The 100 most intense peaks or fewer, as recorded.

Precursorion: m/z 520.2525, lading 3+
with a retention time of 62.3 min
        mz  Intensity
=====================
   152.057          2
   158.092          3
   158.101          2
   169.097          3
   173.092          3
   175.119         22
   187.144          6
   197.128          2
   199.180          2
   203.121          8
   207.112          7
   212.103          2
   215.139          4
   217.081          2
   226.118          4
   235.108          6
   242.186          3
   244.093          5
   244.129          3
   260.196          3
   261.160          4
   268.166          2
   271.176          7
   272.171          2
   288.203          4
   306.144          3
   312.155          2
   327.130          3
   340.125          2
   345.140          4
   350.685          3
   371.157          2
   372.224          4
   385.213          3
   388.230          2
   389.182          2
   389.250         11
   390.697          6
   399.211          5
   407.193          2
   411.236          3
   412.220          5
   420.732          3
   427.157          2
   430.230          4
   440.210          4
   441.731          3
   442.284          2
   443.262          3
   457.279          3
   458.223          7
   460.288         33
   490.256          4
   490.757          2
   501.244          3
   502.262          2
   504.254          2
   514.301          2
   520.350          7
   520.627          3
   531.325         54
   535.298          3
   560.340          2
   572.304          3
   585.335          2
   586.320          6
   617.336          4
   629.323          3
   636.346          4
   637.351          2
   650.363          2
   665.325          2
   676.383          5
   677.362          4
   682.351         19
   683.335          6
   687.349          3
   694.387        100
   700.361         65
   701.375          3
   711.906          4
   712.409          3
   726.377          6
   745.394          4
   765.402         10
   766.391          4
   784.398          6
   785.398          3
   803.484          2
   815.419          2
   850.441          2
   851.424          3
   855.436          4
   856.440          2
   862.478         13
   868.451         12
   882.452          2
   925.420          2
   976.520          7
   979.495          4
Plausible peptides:
#1 MVDSFPHQLSGGQR (90%)
Modifications: none; Taxon: Ruegeria pomeroyi; Neutral mass: 1557.736 Da
Assignments: 158.092 (y1-NH3+); 175.119 (y1+); 203.121 (a2+); 399.211 (y4-H2O+); 441.731 (y8++); 490.256 (y9++); 490.757 (y9++ isotope); 504.254 (y5+); 617.336 (y6+); 745.394 (y7+); 882.452 (y8+)

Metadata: Species listed for the study: Alteromonas macleodii and Ruegeria pomeroyi DSS-3. Experimental condition: strain: DSS-3; material: cells; medium: glucose + acetate. Protease used: trypsin. MS instrument: Orbitrap Fusion.